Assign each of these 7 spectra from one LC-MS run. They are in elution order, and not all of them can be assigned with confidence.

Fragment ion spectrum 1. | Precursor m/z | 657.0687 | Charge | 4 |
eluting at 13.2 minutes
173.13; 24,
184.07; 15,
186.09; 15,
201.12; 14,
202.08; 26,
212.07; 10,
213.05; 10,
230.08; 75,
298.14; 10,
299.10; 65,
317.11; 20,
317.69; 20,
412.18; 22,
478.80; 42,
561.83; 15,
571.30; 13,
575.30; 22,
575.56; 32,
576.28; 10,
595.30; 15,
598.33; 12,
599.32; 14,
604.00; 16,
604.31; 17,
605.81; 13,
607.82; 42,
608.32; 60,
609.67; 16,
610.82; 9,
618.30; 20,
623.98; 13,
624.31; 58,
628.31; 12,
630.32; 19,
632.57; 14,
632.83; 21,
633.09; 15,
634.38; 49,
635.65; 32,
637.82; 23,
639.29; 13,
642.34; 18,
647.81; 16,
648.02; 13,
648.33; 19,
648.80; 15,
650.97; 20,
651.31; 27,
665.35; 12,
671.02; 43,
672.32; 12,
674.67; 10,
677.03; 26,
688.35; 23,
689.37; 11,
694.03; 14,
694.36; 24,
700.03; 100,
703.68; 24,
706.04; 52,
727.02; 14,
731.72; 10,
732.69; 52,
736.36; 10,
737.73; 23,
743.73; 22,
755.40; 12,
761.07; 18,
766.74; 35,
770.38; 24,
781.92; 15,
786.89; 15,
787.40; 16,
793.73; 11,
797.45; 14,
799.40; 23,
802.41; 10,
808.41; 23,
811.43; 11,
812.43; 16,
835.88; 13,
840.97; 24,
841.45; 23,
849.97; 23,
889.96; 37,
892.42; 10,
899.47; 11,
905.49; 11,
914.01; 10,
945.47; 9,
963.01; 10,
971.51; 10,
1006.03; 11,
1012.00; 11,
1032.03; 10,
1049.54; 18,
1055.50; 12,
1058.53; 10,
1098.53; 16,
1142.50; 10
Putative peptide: NDSLSSDQSESVRPS[Phospho]PPKPHRPK
Estimated confidence: 99%
Calculated monoisotopic mass: 2624.2344 Da
Neutral mass: 2624.246 Da
Peak identities: [(634.38, "y5"), (317.69, "y5²⁺"), (478.80, "y8²⁺"), (610.82, "y10²⁺"), (781.92, "y13²⁺"), (889.96, "y15²⁺"), (674.67, "y17³⁺"), (703.68, "y18³⁺"), (1098.53, "y19²⁺"), (732.69, "y19³⁺"), (770.38, "y20³⁺"), (799.40, "y21³⁺"), (230.08, "b2"), (317.11, "b3"), (561.83, "y10-H3PO4²⁺"), (797.45, "y14-H3PO4²⁺"), (840.97, "y15-H3PO4²⁺"), (945.47, "y16-NH3²⁺"), (1006.03, "y18-H3PO4²⁺"), (1049.54, "y19-H3PO4²⁺"), (212.07, "b2-H2O"), (213.05, "b2-NH3"), (299.10, "b3-H2O"), (412.18, "b4-H2O"), (202.08, "a2"), (632.57, "p-H3PO4⁴⁺"), (632.83, "p-H3PO4⁴⁺ M+1")]

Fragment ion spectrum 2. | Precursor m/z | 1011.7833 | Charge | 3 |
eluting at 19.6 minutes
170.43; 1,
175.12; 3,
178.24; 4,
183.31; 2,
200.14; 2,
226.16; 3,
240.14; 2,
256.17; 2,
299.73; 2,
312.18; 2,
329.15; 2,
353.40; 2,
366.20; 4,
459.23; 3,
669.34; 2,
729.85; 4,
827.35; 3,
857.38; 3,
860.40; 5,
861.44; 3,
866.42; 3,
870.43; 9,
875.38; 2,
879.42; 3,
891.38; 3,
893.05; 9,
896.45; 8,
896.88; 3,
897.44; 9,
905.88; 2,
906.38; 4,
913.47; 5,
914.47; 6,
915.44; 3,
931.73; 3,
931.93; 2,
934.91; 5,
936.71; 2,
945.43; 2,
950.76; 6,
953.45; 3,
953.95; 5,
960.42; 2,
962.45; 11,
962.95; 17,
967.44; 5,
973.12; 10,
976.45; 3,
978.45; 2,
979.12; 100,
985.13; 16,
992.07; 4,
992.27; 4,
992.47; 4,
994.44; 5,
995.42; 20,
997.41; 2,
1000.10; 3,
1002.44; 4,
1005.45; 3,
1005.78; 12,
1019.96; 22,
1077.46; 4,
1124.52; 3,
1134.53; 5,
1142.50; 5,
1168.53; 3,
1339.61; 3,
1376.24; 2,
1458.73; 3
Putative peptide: LQDSRS[Phospho]LDGLSGAC[Carbamidomethyl]GGGGSSSSGETGAGGGRR
Estimated confidence: 55%
Runners-up: LQDS[Phospho]RSLDGLSGAC[Carbamidomethyl]GGGGSSSSGETGAGGGRR, probability 35%
These differ only in where the modification sits.
Neutral mass: 3032.328 Da
Peak identities for the leading candidate: [(175.12, "y1"), (366.20, "y8²⁺"), (459.23, "y10²⁺"), (827.35, "y19²⁺"), (891.38, "y21²⁺"), (934.91, "y22²⁺"), (1019.96, "y24²⁺"), (1077.46, "y25²⁺"), (893.05, "y29³⁺"), (995.42, "b8"), (1168.53, "y27-H3PO4²⁺"), (669.34, "b6-H3PO4"), (897.44, "b8-H3PO4"), (979.12, "p-H3PO4³⁺"), (1005.78, "p-H2O³⁺")]

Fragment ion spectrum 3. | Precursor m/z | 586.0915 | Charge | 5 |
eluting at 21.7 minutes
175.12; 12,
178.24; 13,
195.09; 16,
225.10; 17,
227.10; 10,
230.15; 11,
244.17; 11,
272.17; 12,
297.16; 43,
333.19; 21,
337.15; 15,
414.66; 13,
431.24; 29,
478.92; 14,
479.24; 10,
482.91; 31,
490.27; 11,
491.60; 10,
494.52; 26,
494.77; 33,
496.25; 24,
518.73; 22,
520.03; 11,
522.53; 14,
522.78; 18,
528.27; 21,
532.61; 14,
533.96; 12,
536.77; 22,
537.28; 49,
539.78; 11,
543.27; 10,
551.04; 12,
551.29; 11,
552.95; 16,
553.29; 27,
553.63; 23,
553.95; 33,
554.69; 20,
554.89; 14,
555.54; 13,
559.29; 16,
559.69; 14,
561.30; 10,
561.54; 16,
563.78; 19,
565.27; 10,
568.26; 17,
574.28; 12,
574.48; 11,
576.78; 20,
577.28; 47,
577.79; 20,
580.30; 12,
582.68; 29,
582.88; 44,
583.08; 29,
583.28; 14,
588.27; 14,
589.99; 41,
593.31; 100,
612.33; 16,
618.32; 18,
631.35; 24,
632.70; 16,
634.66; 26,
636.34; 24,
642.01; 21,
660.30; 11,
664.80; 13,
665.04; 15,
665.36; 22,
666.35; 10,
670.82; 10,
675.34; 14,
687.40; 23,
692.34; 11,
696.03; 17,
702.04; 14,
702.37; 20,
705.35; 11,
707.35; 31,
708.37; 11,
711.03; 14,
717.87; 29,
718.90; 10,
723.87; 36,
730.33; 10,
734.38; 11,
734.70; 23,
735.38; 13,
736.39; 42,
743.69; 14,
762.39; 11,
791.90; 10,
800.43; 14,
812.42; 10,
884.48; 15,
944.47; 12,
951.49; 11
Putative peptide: GHSAQIAKPVRPGHYPASS[Phospho]PTNPYGTR
Estimated confidence: 50%
Runners-up: GHSAQIAKPVRPGHYPAS[Phospho]SPTNPYGTR, probability 25%; GHSAQIAKPVRPGHYPASSPT[Phospho]NPYGTR, probability 10%
These differ only in where the modification sits.
Neutral mass: 2925.421 Da
Peak identities for the leading candidate: [(175.12, "y1"), (333.19, "y3"), (496.25, "y4"), (593.31, "y5"), (297.16, "y5²⁺"), (707.35, "y6"), (195.09, "b2"), (718.90, "b14²⁺"), (800.43, "b15²⁺"), (533.96, "b15³⁺"), (884.48, "b17²⁺"), (589.99, "b17³⁺"), (577.28, "b6-NH3"), (582.68, "p-NH3⁵⁺"), (582.88, "p-NH3⁵⁺ M+1"), (583.08, "p-NH3⁵⁺ M+2"), (583.28, "p-NH3⁵⁺ M+3")]

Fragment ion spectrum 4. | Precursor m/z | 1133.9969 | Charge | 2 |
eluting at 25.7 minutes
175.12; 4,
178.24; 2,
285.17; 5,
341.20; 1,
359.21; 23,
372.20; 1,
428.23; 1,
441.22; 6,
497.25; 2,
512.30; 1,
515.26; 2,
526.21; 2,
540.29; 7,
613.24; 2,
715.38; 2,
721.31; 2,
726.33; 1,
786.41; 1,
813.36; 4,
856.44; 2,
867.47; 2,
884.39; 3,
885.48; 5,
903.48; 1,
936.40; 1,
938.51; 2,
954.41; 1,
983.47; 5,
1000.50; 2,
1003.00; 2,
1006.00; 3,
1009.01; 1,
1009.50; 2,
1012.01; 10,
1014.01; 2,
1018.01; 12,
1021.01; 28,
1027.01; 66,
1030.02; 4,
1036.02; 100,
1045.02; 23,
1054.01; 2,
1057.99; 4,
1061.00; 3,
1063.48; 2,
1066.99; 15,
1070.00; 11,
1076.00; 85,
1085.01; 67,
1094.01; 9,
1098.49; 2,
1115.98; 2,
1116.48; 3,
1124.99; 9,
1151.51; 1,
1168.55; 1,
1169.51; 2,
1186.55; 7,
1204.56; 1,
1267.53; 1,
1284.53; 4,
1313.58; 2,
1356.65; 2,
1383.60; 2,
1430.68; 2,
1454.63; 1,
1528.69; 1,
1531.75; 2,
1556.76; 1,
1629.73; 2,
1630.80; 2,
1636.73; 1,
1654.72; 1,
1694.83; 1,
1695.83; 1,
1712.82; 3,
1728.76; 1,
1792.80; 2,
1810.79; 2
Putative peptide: RQSS[Phospho]VTSQSQDVASLSS[Phospho]PSR
Estimated confidence: 95%
Calculated monoisotopic mass: 2265.9628 Da
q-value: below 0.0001
Neutral mass: 2265.979 Da
Peak identities: [(175.12, "y1"), (359.21, "y3"), (526.21, "y4"), (613.24, "y5"), (726.33, "y6"), (813.36, "y7"), (884.39, "y8"), (983.47, "y9"), (1098.49, "y10"), (1313.58, "y12"), (721.31, "y13²⁺"), (1528.69, "y14"), (1629.73, "y15"), (1728.76, "y16"), (285.17, "b2"), (372.20, "b3"), (954.41, "b8"), (1169.51, "b10"), (1284.53, "b11"), (1383.60, "b12"), (1454.63, "b13"), (341.20, "y3-H2O"), (428.23, "y4-H3PO4"), (515.26, "y5-H3PO4"), (715.38, "y7-H3PO4"), (786.41, "y8-H3PO4"), (885.48, "y9-H3PO4"), (1000.50, "y10-H3PO4"), (1430.68, "y14-H3PO4"), (1531.75, "y15-H3PO4"), (1630.80, "y16-H3PO4"), (441.22, "b4-H3PO4"), (540.29, "b5-H3PO4"), (856.44, "b8-H3PO4"), (936.40, "b8-H2O"), (1151.51, "b10-H2O"), (1186.55, "b11-H3PO4"), (1356.65, "b13-H3PO4"), (1556.76, "b15-H3PO4"), (1636.73, "b15-H2O"), (1810.79, "b17-H3PO4"), (1085.01, "p-H3PO4²⁺"), (1124.99, "p-H2O²⁺")]

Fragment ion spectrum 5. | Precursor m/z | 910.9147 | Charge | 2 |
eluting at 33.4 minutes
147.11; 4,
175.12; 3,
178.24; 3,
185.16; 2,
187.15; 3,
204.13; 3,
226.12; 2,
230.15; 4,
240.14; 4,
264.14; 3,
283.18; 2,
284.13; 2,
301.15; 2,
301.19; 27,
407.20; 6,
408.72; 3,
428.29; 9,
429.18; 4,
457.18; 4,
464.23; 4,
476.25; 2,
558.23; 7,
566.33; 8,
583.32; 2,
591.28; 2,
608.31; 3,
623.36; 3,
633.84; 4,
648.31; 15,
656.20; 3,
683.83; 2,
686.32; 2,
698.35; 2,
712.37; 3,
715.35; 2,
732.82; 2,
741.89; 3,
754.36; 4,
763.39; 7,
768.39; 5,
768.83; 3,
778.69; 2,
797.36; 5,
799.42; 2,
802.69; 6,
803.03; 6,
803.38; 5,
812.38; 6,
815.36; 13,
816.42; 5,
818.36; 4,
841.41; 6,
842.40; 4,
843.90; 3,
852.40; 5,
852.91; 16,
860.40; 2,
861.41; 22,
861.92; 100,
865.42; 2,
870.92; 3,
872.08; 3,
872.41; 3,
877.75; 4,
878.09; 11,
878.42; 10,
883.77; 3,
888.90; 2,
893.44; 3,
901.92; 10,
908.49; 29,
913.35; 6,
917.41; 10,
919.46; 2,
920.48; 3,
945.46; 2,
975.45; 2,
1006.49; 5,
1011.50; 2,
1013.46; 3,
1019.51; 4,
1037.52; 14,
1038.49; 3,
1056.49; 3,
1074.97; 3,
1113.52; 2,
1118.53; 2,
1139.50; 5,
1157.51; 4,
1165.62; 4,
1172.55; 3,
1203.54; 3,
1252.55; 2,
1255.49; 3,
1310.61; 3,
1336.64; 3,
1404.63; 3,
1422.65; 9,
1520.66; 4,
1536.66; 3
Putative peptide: [Gln->pyro-Glu]-QES[Phospho]FTKEPTSGPPAPGK
Estimated confidence: 90%
Runners-up: [Gln->pyro-Glu]-QESFT[Phospho]KEPTSGPPAPGK, probability 10%
These differ only in where the modification sits.
Calculated monoisotopic mass: 1819.8030 Da
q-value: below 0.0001
Neutral mass: 1819.815 Da
Peak identities for the leading candidate: [(147.11, "y1"), (204.13, "y2"), (301.19, "y3"), (566.33, "y6"), (623.36, "y7"), (908.49, "y10"), (1037.52, "y11"), (1165.62, "y12"), (583.32, "y12²⁺"), (633.84, "y13²⁺"), (656.20, "b5"), (1255.49, "b11"), (283.18, "y3-H2O"), (1019.51, "y11-H2O"), (741.89, "y15-H3PO4²⁺"), (457.18, "b4-H3PO4"), (558.23, "b5-H3PO4"), (686.32, "b6-H3PO4"), (815.36, "b7-H3PO4"), (1013.46, "b9-H3PO4"), (1157.51, "b11-H3PO4"), (1422.65, "b14-H3PO4"), (861.92, "p-H3PO4²⁺"), (901.92, "p-H2O²⁺"), (226.12, "internal-APG"), (230.15, "internal-TK")]

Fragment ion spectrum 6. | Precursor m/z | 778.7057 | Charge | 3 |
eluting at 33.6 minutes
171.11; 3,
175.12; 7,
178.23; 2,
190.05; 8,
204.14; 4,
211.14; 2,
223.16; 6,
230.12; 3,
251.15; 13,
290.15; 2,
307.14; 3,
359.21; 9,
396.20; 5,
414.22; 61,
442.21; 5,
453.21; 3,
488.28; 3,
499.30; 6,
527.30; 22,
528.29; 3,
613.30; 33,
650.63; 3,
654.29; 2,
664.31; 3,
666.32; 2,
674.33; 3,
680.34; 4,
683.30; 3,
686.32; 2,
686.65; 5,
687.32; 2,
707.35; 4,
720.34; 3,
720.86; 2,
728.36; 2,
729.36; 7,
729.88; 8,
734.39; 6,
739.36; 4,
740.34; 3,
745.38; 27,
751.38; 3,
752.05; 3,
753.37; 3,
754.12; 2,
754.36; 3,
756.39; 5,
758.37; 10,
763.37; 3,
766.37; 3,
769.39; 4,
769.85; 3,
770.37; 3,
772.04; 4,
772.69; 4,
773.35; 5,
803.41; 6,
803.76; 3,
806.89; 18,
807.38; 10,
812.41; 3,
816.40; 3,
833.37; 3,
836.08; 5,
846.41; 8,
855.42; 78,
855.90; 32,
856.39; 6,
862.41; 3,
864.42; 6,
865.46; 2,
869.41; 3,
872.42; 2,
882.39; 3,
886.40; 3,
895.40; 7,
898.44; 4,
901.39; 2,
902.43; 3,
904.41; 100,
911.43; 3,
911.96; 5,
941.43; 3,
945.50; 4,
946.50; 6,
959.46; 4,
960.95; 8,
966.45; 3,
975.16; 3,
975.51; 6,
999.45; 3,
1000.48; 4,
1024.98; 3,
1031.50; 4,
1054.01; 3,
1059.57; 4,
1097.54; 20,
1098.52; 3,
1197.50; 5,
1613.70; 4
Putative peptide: LYHLPPPSVGPHS[Phospho]TASPPEDR
Estimated confidence: 60%
Runners-up: LYHLPPPSVGPHSTAS[Phospho]PPEDR, probability 20%; LYHLPPPS[Phospho]VGPHSTASPPEDR, probability 15%
These differ only in where the modification sits.
Neutral mass: 2333.095 Da
Peak identities for the leading candidate: [(175.12, "y1"), (290.15, "y2"), (613.30, "y5"), (872.42, "y8"), (1613.70, "y15"), (904.41, "y17²⁺"), (960.95, "y18²⁺"), (686.65, "y19³⁺"), (414.22, "b3"), (527.30, "b4"), (683.30, "y6-NH3"), (941.43, "y9-H3PO4"), (666.32, "y13-H3PO4²⁺"), (758.37, "y15-H3PO4²⁺"), (806.89, "y16-H3PO4²⁺"), (855.42, "y17-H3PO4²⁺"), (895.40, "y17-H2O²⁺"), (911.96, "y18-H3PO4²⁺"), (396.20, "b3-H2O"), (499.30, "a4"), (211.14, "internal-LP"), (223.16, "internal-HL-CO"), (251.15, "internal-HL")]

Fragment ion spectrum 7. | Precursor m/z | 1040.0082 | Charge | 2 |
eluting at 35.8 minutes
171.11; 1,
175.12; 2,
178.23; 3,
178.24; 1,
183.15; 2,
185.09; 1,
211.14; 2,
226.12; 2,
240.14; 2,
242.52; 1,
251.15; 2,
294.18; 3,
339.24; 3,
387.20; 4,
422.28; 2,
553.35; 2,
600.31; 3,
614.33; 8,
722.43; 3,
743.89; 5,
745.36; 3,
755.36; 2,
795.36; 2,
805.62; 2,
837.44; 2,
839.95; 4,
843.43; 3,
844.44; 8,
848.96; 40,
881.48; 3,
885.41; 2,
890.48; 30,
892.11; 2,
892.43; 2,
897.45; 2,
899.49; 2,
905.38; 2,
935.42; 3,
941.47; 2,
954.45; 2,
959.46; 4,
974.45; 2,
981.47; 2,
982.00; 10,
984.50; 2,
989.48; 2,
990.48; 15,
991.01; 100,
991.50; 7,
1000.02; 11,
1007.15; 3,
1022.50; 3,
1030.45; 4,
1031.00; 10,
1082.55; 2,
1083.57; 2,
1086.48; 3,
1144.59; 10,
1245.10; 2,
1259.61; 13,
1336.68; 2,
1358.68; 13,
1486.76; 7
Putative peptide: SNT[Phospho]PIKVDGKDVMPEVNR
Estimated confidence: 80%
Runners-up: S[Phospho]NTPIKVDGKDVMPEVNR, probability 20%
These differ only in where the modification sits.
Neutral mass: 2078.002 Da
Peak identities for the leading candidate: [(175.12, "y1"), (614.33, "y5"), (745.36, "y6"), (844.44, "y7"), (959.46, "y8"), (1144.59, "y10"), (1259.61, "y11"), (1358.68, "y12"), (1486.76, "y13"), (743.89, "y13²⁺"), (848.96, "y15²⁺"), (935.42, "b8"), (839.95, "y15-H2O²⁺"), (890.48, "y16-H3PO4²⁺"), (722.43, "b7-H3PO4"), (837.44, "b8-H3PO4"), (974.45, "b9-H2O"), (991.01, "p-H3PO4²⁺"), (1031.00, "p-H2O²⁺"), (183.15, "internal-PI-CO"), (211.14, "internal-PI"), (339.24, "internal-PIK")]

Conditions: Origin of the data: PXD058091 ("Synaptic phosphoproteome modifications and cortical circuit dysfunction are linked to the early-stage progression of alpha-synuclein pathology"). The sample was prepared from Mus musculus. Conditions of this sample: strain: C57; material: sensorimotor cortex homogenate; treatment: alpha-synuclein preformed fibrils; time: 3 months post-injection; extract: phosphopeptide enrichment (PolyMAC). Proteolysis: trypsin. Measured on Orbitrap Fusion Lumos (HCD).